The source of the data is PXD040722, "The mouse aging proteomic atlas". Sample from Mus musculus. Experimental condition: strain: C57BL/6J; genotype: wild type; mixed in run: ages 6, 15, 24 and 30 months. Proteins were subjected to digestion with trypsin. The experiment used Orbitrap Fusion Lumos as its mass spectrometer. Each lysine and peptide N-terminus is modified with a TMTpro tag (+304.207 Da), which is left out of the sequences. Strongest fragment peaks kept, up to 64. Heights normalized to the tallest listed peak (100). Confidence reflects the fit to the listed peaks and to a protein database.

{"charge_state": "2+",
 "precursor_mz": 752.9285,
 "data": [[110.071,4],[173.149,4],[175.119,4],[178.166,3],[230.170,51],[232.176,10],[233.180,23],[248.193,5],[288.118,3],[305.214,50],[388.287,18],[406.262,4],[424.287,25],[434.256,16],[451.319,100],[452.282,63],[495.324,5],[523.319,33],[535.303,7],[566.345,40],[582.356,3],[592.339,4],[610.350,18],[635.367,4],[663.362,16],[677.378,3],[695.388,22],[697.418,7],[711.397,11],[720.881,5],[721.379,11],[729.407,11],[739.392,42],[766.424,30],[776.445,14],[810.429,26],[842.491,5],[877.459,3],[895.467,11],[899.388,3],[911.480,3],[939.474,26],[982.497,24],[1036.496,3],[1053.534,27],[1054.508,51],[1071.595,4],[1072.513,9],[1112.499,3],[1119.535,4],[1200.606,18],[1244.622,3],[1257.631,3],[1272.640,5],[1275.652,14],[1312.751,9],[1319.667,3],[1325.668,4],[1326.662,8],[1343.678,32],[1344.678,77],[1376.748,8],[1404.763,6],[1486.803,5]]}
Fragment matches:
ion	m/z
y1	451.319
y2	566.345
y3	729.407
y4	842.491
y6	1071.595
b1	434.256
b2	535.303
b3	663.362
b4	776.445
y3-18	711.397
a1	406.262
a3	635.367
cleaved tag	305.214
Plausible peptides: {"ETQLYDK": "almost certain, 99%"}
Modifications: only the fixed ones; Elemental formula: C55[13C]14H111N11[15N]4O21; Calculated mass: 1503.8430 Da; Explained intensity: 27%; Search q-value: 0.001; Species: Mus musculus; Order not shown by the fragments: none